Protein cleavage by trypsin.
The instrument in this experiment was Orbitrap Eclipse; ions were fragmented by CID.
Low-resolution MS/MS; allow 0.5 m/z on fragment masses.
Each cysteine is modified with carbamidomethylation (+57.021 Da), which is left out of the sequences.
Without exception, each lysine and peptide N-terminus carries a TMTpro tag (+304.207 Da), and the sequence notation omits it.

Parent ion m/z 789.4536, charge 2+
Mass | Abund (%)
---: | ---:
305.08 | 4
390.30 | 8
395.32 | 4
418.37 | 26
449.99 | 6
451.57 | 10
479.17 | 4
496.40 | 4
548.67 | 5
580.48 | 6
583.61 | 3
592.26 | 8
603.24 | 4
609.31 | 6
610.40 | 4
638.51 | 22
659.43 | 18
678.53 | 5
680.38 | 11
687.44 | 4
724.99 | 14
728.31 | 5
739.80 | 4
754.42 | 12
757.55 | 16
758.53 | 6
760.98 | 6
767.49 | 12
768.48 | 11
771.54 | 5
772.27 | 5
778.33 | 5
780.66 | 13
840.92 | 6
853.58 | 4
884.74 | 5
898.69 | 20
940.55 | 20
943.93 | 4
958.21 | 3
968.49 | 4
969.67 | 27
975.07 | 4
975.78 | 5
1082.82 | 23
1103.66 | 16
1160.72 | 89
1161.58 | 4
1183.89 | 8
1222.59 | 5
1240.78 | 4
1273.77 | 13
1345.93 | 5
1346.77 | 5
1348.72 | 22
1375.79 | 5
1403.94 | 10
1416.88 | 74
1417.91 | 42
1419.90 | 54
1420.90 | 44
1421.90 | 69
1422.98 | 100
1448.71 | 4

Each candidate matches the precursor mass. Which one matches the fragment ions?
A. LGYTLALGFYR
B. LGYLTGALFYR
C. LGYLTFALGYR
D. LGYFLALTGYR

D
Matching the b and y ions to the spectrum gives 9 for A, 8 for B, 10 for C and 17 for D.

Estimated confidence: firm, 99%
Peak annotations:
1160.72 y10
969.67 b6
418.37 b1
1082.82 b7
638.51 b3
940.55 y8
898.69 b5
757.55 a4
1103.66 y9
780.66 parent-H2O++
767.49 b4-H2O
680.38 y6
1403.94 b10
1183.89 b8
390.30 a1
609.31 y5
1240.78 b9
496.40 y4
1161.58 y10 13C
395.32 y3